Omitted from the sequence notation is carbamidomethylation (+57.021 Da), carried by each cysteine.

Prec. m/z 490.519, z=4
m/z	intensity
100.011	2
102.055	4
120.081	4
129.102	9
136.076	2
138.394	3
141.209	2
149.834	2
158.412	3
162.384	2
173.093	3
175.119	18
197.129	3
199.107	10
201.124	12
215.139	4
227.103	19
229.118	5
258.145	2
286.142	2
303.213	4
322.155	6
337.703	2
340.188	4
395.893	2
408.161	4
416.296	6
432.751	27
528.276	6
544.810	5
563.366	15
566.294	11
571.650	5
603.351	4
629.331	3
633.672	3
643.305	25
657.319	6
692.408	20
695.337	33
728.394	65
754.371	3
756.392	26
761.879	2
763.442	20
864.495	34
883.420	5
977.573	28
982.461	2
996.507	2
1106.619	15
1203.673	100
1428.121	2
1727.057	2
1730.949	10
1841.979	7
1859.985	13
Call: VEERELPELTAEFIKR
Est. probability: 99%
Mods: none
Elemental formula: C87H143N23O28
Monoisotopic mass: 1958.0473 Da
Cleavages seen: 13 of 15
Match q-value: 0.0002
Taxon: Escherichia coli
Observed mass: 1958.047 Da
Order not shown by the fragments: E3-E5
Annotation:
| m/z | ion |
|---|---|
| 175.119 | y(1) |
| 303.213 | y(2) |
| 416.296 | y(3) |
| 563.366 | y(4) |
| 692.408 | y(5) |
| 763.442 | y(6) |
| 864.495 | y(7) |
| 432.751 | y(7)(2+) |
| 977.573 | y(8) |
| 1106.619 | y(9) |
| 1203.673 | y(10) |
| 1730.949 | y(14) |
| 1859.985 | y(15) |
| 229.118 | b(2) |
| 643.305 | b(5) |
| 322.155 | b(5)(2+) |
| 756.392 | b(6) |
| 337.703 | y(5)-H2O(2+) |
| 544.810 | y(9)-H2O(2+) |
| 1841.979 | y(15)-H2O |
| 201.124 | a(2) |
| 728.394 | a(6) |
| 173.093 | internal TA |
| 197.129 | internal LT-H2O |
| 199.107 | internal PE-CO |
| 215.139 | internal LT |
| 227.103 | internal PE |
| 340.188 | internal ELP |
| 528.276 | internal EREL |
| 102.055 | imm E |
| 120.081 | imm F |

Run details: The sample material stems from Escherichia coli. The sample: strain: chi1488 (minicell-producing); material: minicells (cell poles); extract: anti-GFP pull-down of MS2-GFP-bound RNA, on-bead tryptic digest. The sample was digested using trypsin. MS instrument: Q Exactive Plus. Peaks come from MaxQuant's processed lists, in which most multiply charged fragments are given as 1+.